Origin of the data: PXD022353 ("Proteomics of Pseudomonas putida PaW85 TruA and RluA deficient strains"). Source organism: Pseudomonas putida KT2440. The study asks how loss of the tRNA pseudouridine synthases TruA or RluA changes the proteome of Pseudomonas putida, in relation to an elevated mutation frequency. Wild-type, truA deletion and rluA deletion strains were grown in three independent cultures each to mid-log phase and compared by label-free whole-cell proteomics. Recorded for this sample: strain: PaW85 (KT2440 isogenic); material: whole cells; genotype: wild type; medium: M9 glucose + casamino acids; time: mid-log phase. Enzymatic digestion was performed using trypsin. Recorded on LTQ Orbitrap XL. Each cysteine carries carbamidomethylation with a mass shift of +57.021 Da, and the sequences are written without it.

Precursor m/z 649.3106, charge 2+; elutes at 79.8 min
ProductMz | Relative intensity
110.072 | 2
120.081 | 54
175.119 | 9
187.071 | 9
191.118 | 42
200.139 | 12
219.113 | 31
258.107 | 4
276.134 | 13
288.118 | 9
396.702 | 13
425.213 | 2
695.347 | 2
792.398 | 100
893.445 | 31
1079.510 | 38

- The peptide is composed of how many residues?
  12 residues in total.

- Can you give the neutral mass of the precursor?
  Neutral mass = 2 × (m/z − 1.00728) = 1296.607 Da.

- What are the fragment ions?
  120.08 (Imm-F); 175.12 (y(1)); 187.07 (internal-GE); 191.12 (a(2)); 219.11 (b(2)); 258.11 (internal-AGE); 276.13 (b(3)); 288.12 (internal-GET); 396.70 (y(7)²⁺); 425.21 (y(3)); 695.35 (y(6)); 792.40 (y(7)); 893.45 (y(8)); 1079.51 (y(10))

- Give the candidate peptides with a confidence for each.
  FAGETPGNVYSR
Confidence in the match: 99%

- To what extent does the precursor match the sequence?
  The error is -2.5 ppm relative to the theoretical m/z of 649.3122.